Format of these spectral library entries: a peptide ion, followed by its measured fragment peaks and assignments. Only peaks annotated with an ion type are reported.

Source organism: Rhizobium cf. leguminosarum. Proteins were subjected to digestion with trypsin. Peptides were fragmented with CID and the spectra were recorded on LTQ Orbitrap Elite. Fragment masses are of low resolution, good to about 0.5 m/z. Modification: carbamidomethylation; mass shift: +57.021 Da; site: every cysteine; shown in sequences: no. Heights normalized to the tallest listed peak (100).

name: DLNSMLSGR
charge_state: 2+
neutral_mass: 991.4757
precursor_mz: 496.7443
x: [487.67, 432.16, 764.34, 650.33, 319.00, 200.91, 563.18, 430.09, 561.17, 228.85, 674.27, 543.11, 343.01, 231.91, 382.52, 657.34, 761.34, 433.09, 656.19, 765.20, 747.24, 743.37]
h: [100, 71, 59, 43, 40, 37, 34, 22, 22, 19, 18, 15, 13, 13, 13, 10, 10, 9, 9, 7, 5, 5]
ann: ["precursor-18^2+", "y4", "y7", "y6", "y3", "a2", "y5", "b4", "b5", "b2", "b6", "b5-18", "b3", "y2", "y7^2+", "b6-17", "b7", "y4 13C", "b6-18", "y7 13C", "y7-17", "b7-18"]
Match confidence: 99%

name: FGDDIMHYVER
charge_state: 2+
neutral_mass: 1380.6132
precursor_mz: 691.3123
x: [703.26, 834.33, 566.17, 682.14, 835.33, 531.62, 617.62, 816.28, 704.22, 520.14, 947.37, 435.01, 1207.44, 403.09, 979.29, 817.20, 679.24, 303.99, 1208.44, 788.31, 948.28, 980.27, 1078.45, 1062.30]
h: [100, 85, 70, 56, 43, 42, 35, 32, 29, 24, 23, 22, 22, 19, 15, 14, 14, 11, 10, 9, 9, 9, 8, 7]
ann: ["y5", "y6", "y4", "precursor-18^2+", "y6 13C", "y8^2+", "y10^2+", "b7", "y5 13C", "a5", "y7", "b4", "b10", "y3", "b8", "b7 13C", "b6", "y2", "b10 13C", "a7", "y7 13C", "b8 13C", "b9", "y8"]
Match confidence: 99%

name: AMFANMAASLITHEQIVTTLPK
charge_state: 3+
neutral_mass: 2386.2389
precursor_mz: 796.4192
x: [1093.51, 861.82, 984.43, 1019.94, 826.41, 729.15, 747.27, 926.85, 518.10, 690.20, 666.13, 633.95, 1072.38, 772.86, 658.32, 559.26, 656.69]
h: [100, 84, 81, 61, 50, 36, 20, 18, 13, 12, 10, 9, 8, 8, 7, 6, 6]
ann: ["y20^2+", "y16^2+", "y18^2+", "y19^2+", "y15^2+", "y20^3+", "y13^2+", "y17^2+", "b5-17", "y12^2+", "b6", "y11^2+", "b20^2+", "y21^3+", "y6", "y5", "y18^3+"]
Match confidence: 99%

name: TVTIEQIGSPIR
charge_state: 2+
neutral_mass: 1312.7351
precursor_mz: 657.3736
x: [529.10, 472.09, 648.32, 899.36, 557.17, 385.08, 785.23, 1113.45, 842.23, 767.24, 770.35, 642.25, 824.20, 606.68, 911.27, 530.08, 473.07, 843.23, 900.30, 929.36, 1012.36, 1114.47, 544.18, 397.01, 526.11, 1139.48, 930.37, 511.12, 643.26, 825.35, 302.00, 786.27, 548.17, 1140.38, 672.26, 450.09, 771.24]
h: [100, 80, 56, 52, 44, 43, 41, 34, 33, 27, 26, 26, 21, 19, 19, 17, 17, 16, 16, 16, 15, 15, 14, 14, 12, 12, 9, 9, 8, 8, 8, 8, 8, 7, 6, 5, 5]
ann: ["y5", "y4", "precursor-18^2+", "y8", "y10^2+", "y3", "b7", "y10", "b8", "b7-18", "y7", "y6", "b8-18", "y11^2+", "b9-18", "y5 13C", "y4 13C", "b8 13C", "y8 13C", "b9", "y9", "y10 13C", "b5", "b4-18", "b5-18", "b11", "b9 13C", "y5-18", "y6 13C", "b8-18 13C", "b3", "b7 13C", "y10-18^2+", "b11 13C", "b6", "y8^2+", "y7 13C"]
Match confidence: 99%